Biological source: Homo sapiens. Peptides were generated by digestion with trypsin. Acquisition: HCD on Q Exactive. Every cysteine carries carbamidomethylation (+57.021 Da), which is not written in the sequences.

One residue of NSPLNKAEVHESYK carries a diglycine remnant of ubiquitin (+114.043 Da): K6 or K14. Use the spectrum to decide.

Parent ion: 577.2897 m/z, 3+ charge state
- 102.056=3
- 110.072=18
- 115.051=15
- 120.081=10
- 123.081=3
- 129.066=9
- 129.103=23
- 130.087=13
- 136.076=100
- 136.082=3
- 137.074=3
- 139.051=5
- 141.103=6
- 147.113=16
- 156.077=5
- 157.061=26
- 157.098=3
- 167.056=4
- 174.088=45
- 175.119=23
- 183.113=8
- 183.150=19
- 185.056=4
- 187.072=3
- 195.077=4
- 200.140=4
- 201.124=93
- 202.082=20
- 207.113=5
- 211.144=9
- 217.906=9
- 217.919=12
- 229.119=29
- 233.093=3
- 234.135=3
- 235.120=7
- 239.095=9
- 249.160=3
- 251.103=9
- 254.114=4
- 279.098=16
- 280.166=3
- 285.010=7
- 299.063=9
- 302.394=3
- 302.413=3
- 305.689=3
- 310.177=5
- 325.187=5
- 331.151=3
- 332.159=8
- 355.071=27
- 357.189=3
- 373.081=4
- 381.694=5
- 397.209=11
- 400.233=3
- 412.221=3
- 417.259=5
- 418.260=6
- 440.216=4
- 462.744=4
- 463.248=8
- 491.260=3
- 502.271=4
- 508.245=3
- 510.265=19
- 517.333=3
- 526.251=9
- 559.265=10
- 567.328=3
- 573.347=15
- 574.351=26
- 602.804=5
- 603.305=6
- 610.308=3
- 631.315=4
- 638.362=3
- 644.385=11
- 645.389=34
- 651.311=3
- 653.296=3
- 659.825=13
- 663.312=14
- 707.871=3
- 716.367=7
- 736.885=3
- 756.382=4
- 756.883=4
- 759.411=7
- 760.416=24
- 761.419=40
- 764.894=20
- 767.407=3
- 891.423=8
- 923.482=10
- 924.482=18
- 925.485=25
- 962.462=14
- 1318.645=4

The peptide is NSPLNK[GG]AEVHESYK; the site is K6. The modification must be on K6, not on K14, to fit y1 at 147.113, y5 at 663.312 and y8 at 962.462.

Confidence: 99%
Identified fragments: 102.056 immonium E; 110.072 immonium H; 129.103 y1-H2O; 130.087 y1-NH3; 136.076 immonium Y; 147.113 y1; 174.088 a2; 185.056 b2-NH3; 202.082 b2; 310.177 y2; 325.187 internal PLN; 332.159 y5++; 381.694 y6++; 397.209 y3; 412.221 b4; 508.245 y4-H2O; 510.265 y12+++; 526.251 y4; 567.328 internal PLNK[GG]; 602.804 b10++; 603.305 b10++ iso1; 638.362 internal PLNK[GG]A; 651.311 y10-NH3++; 659.825 y10++; 663.312 y5; 716.367 y11++; 756.382 y12-NH3++; 756.883 y12-NH3++ iso1; 764.894 y12++; 767.407 internal PLNK[GG]AE; 891.423 y7; 962.462 y8; 1318.645 y10